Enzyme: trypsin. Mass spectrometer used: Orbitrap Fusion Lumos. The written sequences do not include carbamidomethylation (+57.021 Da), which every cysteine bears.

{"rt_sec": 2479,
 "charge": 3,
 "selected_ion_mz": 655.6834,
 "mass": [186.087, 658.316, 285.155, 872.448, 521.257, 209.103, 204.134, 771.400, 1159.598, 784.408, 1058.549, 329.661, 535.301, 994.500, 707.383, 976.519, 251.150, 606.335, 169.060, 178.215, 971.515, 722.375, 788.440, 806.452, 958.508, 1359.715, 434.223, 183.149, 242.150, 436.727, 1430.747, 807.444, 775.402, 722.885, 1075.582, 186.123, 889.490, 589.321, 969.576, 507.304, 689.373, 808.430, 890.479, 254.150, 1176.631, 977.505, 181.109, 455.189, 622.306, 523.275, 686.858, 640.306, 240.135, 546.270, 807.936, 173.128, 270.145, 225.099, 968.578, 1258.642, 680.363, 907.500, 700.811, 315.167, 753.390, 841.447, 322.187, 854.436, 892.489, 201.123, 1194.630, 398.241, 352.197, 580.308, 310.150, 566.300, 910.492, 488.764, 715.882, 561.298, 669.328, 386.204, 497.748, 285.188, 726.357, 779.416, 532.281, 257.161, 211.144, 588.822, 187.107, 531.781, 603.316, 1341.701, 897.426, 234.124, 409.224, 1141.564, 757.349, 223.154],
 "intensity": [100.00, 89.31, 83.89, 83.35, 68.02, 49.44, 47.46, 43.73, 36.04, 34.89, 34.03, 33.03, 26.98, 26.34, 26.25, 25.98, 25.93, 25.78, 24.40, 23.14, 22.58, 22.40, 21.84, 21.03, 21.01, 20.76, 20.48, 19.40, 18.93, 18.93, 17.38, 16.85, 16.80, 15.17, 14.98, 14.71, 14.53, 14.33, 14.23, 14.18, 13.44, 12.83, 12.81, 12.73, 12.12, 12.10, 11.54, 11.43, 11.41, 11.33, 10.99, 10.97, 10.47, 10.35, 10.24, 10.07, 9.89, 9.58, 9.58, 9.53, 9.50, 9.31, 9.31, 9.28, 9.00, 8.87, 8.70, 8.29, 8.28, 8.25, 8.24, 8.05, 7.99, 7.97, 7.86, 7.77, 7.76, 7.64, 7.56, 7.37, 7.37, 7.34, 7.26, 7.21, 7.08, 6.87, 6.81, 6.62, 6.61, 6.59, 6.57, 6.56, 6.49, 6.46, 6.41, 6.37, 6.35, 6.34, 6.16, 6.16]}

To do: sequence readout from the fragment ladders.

A neutral mass of 1964.028 Da follows from the precursor at m/z 655.6834 with charge 3+.

y ions read from the C-terminal end; the starting point is water plus a proton (19.018):
y2 204.134: +185.116 = possibly G + K
y4 434.223: +230.089 = possibly E + T, or M + V
y5 521.257: +87.034 = S
y6 658.316: +137.059 = H
y7 771.400: +113.084 = L/I
y8 872.448: +101.048 = T
y9 971.515: +99.067 = V
y10 1058.549: +87.034 = S
y11 1159.598: +101.049 = T
y13 1359.715: +200.117 = possibly L/I + S, or T + V
y14 1430.747: +71.032 = A
Gap from the last y ion to MH+: 534.29 = residues not identified by this step

Starting from a proton (1.007), the b series reads from the N-terminus:
b2 186.087: +185.080 = possibly A + N, or G + Q
b3 285.155: +99.068 = V
b4 398.241: +113.086 = L/I
b5 535.301: +137.060 = H
b6 606.335: +71.034 = A
b7 707.383: +101.048 = T
b8 806.452: +99.069 = V
b9 907.500: +101.048 = T

Reading, N- to C-terminus: (185.080 Da)VLHATVTSVTLHS(230.089 Da)(185.116 Da) (unresolved stretches are given as masses). Each L may be isoleucine.

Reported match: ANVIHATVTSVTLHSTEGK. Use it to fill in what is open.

AN weighs 185.080, for the gap of 185.080.
TE weighs 230.090, for the gap of 230.089.
GK weighs 185.116, for the gap of 185.116.
The whole peptide comes to 1964.033 Da, against 1964.028 measured.

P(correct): 0.99
What each peak is:
- 204.13: y2+ +GK
- 434.22: y4+ +TE
- 521.26: y5+ +S
- 658.32: y6+ +H
- 329.66: y6++
- 771.40: y7+ +L
- 386.20: y7++
- 872.45: y8+ +T
- 436.73: y8++
- 971.52: y9+ +V
- 1058.55: y10+ +S
- 1159.60: y11+ +T
- 580.31: y11++
- 1359.72: y13+ +TV
- 680.36: y13++
- 1430.75: y14+ +A
- 715.88: y14++
- 784.41: y15++ +H
- 890.48: y17++ +VI
- 186.09: b2+ +AN
- 285.16: b3+ +V
- 398.24: b4+ +I
- 535.30: b5+ +H
- 606.34: b6+ +A
- 707.38: b7+ +T
- 806.45: b8+ +V
- 907.50: b9+ +T
- 186.12: y2-H2O+
- 187.11: y2-NH3+
- 315.17: y3-H2O+
- 209.10: y4-NH3++
- 640.31: y6-H2O+
- 753.39: y7-H2O+
- 854.44: y8-H2O+
- 1341.70: y13-H2O+
- 775.40: y15-H2O++
- 169.06: b2-NH3+
- 689.37: b7-H2O+
- 788.44: b8-H2O+
- 889.49: b9-H2O+
- 976.52: b10-H2O+
- 977.51: b10-NH3+
- 488.76: b10-H2O++
- 1075.58: b11-H2O+
- 1176.63: b12-H2O+
- 588.82: b12-H2O++
- 589.32: b12-NH3++
- 807.94: b16-H2O++
- 808.43: b16-NH3++
- 257.16: a3+
- 507.30: a5+
- 173.13: internal TV-CO
- 201.12: internal TV
- 223.15: internal IH-CO
- 225.10: internal HS
- 251.15: internal IH
- 310.15: internal HAT
- 322.19: internal IHA
- 352.20: internal TLH
- 455.19: internal HSTE